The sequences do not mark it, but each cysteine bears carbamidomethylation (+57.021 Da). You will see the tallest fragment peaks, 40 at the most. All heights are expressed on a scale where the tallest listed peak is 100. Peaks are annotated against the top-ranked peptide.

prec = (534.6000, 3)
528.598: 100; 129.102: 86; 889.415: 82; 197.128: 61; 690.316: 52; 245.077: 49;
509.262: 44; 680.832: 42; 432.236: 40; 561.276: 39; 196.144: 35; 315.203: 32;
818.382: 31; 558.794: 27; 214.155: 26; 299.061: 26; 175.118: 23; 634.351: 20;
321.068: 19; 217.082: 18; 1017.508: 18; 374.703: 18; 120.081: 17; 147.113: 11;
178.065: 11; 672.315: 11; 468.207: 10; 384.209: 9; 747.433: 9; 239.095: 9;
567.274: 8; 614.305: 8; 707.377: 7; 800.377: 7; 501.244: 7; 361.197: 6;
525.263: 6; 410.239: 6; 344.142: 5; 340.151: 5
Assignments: {"y1": 175.118, "a2": 214.155, "DE-CO internal": 217.082, "DE internal": 245.077, "b3-NH3": 340.151, "DEV internal": 344.142, "y2": 361.197, "y3": 432.236, "b4-H2O": 468.207, "y8²⁺": 509.262, "precursor-H2O³⁺": 528.598, "y9²⁺": 558.794, "y4": 561.276, "b5-H2O": 567.274, "y10-H2O²⁺": 614.305, "y5-H2O": 672.315, "y11²⁺": 680.832, "y5": 690.316, "y6-H2O": 800.377, "y6": 818.382, "y7": 889.415, "y8": 1017.508}
Best hit: QIDEVKAQEEAWR
Chance of being right: 99%
Mods: none
Precursor mass error: -4.0 ppm
Protein match: Probable Hsp90 co-chaperone cdc37 (cdc-37, O02108)
Location: 83-95
Organism: Caenorhabditis elegans

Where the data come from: The analysed material came from Caenorhabditis elegans. Experimental condition: material: whole worms; extract: tryptic digest of worm lysate. The digesting enzyme was trypsin. The mass spectrometer was Q Exactive.